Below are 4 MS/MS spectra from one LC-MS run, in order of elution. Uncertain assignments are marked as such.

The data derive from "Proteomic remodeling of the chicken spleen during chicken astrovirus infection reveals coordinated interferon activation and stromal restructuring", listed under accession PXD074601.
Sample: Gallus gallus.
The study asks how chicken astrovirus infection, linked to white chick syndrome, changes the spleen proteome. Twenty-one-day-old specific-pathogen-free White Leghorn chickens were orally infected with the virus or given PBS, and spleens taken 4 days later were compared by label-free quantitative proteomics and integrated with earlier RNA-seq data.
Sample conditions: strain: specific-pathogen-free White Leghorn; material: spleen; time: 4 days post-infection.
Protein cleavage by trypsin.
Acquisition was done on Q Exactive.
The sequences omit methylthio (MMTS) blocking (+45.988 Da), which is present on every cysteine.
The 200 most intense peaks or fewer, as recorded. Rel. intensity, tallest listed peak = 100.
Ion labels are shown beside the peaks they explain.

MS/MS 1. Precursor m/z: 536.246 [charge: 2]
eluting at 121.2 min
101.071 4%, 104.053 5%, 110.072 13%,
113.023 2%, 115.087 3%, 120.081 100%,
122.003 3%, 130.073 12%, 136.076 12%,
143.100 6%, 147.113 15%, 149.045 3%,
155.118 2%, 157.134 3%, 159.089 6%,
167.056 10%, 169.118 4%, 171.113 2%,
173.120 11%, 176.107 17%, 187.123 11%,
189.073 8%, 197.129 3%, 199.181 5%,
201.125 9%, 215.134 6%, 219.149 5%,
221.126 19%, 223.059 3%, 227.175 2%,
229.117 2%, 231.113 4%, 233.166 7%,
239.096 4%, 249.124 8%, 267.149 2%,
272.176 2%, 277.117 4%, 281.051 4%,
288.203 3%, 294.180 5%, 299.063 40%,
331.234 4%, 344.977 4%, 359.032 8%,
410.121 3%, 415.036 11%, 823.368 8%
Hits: unknown

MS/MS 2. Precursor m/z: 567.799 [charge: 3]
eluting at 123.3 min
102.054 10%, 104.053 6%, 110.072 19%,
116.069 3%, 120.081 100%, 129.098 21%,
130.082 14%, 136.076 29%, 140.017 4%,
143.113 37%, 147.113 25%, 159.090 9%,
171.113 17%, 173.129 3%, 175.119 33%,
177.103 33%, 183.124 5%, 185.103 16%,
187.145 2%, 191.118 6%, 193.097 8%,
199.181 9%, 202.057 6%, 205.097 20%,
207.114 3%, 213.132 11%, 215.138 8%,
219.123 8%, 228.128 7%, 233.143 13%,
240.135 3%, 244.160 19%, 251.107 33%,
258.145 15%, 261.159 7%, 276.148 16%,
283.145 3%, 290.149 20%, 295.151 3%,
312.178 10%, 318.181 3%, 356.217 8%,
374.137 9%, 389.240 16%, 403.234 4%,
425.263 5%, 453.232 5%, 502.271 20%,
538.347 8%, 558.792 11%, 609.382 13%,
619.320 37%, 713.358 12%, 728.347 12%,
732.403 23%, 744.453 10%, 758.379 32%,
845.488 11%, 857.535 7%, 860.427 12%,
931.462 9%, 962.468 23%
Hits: unassigned
Several fragments fit a peptide of similar m/z: AAFILPEFAR [z=2] - y1 175.119, b3 290.149, b4 403.234, y5 619.320, y6 732.403, y7 845.488

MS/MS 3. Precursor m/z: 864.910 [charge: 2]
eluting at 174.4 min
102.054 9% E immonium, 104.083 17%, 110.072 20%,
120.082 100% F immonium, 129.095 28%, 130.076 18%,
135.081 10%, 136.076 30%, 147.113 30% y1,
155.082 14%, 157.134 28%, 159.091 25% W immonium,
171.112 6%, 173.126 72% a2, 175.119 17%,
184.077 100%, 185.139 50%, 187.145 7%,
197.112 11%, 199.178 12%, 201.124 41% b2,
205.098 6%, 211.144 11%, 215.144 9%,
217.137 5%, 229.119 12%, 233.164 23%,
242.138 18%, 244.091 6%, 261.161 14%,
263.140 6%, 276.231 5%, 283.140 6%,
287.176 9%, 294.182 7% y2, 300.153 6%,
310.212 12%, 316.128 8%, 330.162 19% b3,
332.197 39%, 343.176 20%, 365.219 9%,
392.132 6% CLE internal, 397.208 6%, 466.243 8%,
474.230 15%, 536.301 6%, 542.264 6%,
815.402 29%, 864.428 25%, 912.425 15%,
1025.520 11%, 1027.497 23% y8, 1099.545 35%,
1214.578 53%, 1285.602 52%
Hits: {"TVEWWTQLCLEFK": "leaning"}
Likely co-fragmented peptide: AIFLADGNIFTTGFSR [z=2] - y1 175.119, b3 332.197, y4 466.243, y7 815.402, y11 1214.578

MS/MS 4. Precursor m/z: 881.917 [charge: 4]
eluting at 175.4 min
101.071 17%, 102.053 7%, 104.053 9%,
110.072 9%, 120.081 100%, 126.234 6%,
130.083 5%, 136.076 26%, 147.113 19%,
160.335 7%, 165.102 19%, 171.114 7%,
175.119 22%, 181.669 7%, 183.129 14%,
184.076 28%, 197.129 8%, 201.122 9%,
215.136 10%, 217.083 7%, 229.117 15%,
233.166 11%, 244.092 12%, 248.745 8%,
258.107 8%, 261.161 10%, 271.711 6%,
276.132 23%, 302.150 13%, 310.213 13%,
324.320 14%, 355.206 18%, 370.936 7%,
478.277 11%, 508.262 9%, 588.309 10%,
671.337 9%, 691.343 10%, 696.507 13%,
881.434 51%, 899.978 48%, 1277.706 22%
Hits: no reliable match